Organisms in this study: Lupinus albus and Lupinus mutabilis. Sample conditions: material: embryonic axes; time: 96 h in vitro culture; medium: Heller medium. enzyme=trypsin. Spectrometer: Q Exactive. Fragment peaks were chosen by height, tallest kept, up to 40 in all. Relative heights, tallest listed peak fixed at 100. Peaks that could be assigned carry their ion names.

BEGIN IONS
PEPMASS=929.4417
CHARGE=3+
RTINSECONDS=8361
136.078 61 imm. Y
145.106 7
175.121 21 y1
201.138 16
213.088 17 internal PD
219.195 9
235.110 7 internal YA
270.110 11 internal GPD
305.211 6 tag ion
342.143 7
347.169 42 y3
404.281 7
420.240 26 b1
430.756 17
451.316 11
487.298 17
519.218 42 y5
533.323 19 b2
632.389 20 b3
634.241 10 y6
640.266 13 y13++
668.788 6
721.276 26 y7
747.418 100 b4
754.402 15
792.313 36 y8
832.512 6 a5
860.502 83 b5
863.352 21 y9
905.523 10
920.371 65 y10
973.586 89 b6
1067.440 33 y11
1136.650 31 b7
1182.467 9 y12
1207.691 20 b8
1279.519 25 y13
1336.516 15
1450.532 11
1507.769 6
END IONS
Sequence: (itraq8)-DLVDILYAENGPDFGAASDGDGDR
Estimated probability: 99%
Calculated mass: 2785.2986 Da
Mass error: +1.7 ppm
Intensity explained: 85%
Bond coverage: 19 of 23
Order not shown by the fragments: E9-G11, G20-D21, G22-D23